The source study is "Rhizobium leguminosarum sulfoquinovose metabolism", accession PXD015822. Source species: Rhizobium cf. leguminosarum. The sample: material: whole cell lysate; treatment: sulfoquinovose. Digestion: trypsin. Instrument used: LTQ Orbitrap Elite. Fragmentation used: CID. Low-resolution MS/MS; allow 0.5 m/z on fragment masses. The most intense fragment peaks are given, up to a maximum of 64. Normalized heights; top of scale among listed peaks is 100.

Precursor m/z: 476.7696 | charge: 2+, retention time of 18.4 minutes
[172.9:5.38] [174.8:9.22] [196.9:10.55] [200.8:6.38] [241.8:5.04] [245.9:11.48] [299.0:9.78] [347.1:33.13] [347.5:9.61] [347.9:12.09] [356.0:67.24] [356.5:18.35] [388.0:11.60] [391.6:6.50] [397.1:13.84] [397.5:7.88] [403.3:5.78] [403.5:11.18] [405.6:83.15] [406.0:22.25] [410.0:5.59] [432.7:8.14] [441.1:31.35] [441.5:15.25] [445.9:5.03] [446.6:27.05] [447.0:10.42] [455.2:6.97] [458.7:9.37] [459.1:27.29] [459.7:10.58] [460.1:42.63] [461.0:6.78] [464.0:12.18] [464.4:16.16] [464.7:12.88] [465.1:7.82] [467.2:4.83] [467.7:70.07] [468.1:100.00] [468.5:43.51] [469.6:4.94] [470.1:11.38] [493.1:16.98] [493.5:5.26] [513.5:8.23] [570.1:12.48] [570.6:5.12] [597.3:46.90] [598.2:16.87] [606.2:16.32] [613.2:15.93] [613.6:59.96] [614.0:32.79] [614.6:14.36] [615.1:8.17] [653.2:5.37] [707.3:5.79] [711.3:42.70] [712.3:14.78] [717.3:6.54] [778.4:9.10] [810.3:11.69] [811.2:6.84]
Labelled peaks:
245.9: y2
347.1: y3
460.1: y4
597.3: y5
299.0: y5²⁺
711.3: y6
810.3: y7
405.6: y7²⁺
441.1: y8²⁺
493.1: b5
606.2: b6
707.3: b7
778.4: b8
356.0: b4 or y6²⁺
468.1: prec-H2O²⁺
461.0: y4 isotope
598.2: y5 isotope
712.3: y6 isotope
811.2: y7 isotope
Top candidate: AAVNHLTAR
Probability correct: 0.99
Other candidates: none
Modifications: none
Formula: C40H69N15O12
Precursor mass error: -0.4 ppm
Intensity explained: 47%
Cleavages seen: 8 of 8
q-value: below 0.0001
Measured neutral mass: 951.525 Da